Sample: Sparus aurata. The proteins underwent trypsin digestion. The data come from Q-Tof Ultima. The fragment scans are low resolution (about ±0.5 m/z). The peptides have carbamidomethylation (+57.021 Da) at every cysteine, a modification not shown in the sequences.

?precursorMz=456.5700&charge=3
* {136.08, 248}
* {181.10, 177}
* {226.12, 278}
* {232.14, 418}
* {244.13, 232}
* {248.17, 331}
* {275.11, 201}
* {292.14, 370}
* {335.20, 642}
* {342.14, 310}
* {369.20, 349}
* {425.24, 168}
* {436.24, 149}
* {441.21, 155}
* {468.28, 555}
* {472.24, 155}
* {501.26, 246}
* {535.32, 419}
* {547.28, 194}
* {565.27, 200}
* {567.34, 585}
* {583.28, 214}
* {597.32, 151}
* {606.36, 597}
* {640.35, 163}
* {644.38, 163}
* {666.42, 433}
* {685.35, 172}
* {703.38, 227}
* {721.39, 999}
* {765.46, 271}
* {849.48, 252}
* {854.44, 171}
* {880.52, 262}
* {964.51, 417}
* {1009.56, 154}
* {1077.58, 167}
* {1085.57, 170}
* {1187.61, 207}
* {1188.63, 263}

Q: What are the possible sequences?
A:
- SSSPEDVVVVHGR, almost certain, 99%

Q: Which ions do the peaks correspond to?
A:
ion	m/z
y5	567.34
y4	468.28
y6	666.42
y2	232.14
y3	369.20
y7	765.46
y8	880.52
b3-H2O	244.13
y8^2	441.21
y9	1009.56
b12^2 or y11^2	597.32

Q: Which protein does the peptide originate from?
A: Acetyl-CoA acyltransferase 1 (ACAA1, A0A671VMM4), residues 30 to 42.

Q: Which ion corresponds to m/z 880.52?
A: The peak at m/z 880.52 is assigned to y8, which represents the last 8 residues (DVVVVHGR), charge 1+.

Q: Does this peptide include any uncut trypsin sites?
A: Zero.